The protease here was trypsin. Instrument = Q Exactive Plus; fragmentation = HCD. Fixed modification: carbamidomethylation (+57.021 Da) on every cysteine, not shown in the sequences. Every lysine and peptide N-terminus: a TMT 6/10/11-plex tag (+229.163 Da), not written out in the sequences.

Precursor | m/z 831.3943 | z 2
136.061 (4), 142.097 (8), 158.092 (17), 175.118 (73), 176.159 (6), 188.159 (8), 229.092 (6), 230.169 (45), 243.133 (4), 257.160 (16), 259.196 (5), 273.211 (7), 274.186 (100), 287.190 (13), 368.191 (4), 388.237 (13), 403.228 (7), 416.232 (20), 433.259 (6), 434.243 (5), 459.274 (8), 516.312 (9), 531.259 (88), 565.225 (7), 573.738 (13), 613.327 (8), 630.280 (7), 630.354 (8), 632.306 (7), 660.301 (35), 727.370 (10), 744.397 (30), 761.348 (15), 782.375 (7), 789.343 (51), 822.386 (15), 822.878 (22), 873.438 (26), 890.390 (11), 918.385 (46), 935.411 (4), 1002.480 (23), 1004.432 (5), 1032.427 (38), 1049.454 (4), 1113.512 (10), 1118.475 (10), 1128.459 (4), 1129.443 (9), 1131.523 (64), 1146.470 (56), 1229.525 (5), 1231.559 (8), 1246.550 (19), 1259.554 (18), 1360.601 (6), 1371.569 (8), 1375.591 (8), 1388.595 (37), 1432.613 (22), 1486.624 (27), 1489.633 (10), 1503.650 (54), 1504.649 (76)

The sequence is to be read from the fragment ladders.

The neutral mass is 1660.774 Da for the 2+ precursor at m/z 831.3943.

y series (read from the C-terminus; start 19.018, water plus a proton):
y1 175.118: +156.100 = R
y2 274.186: +99.068 = V
y3 403.228: +129.042 = E
y4 516.312: +113.084 = L/I
y5 630.354: +114.042 = N
y6 744.397: +114.043 = N
y7 873.438: +129.041 = E
y8 1002.480: +129.042 = E
y9 1131.523: +129.043 = E
y10 1246.550: +115.027 = D
y11 1375.591: +129.041 = E
What remains between the final y ion and the whole peptide (MH+)? 286.19 = G with the terminal +229.16

b ions read from the N-terminal end; the starting point is a proton (1.007):
b1 287.190: +286.183 = G with the terminal +229.16
b2 416.232: +129.042 = E
b3 531.259: +115.027 = D
b4 660.301: +129.042 = E
b5 789.343: +129.042 = E
b6 918.385: +129.042 = E
b7 1032.427: +114.042 = N
b8 1146.470: +114.043 = N
b9 1259.554: +113.084 = L/I
b10 1388.595: +129.041 = E
What is left from the last b ion to MH+ less water: 255.18 = a gap consistent with R + V

Result: GEDEEENNLEVR, 1660.774 Da (calculated). Caveat: nothing in these steps tells L from I.

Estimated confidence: 99%
Annotated peaks: y1 175.118; y2 274.186; y3 403.228; y4 516.312; y5 630.354; y6 744.397; y7 873.438; y8 1002.480; y9 1131.523; y10 1246.550; y11 1375.591; b1 287.190; b2 416.232; b3 531.259; b4 660.301; b5 789.343; b6 918.385; b7 1032.427; b8 1146.470; b9 1259.554; b10 1388.595; y1-NH3 158.092; y2-NH3 257.160; y5-NH3 613.327; y6-NH3 727.370; y9-H2O 1113.512; y10-NH3 1229.525; b8-H2O 1128.459; b8-NH3 1129.443; b10-NH3 1371.569; a1 259.196; a2 388.237; a4 632.306; a5 761.348; a6 890.390; a7 1004.432; a8 1118.475; a9 1231.559; a10 1360.601; prec-H2O++ 822.386; prec-NH3++ 822.878; int NN 229.092; int LE 243.133; tag ion 230.169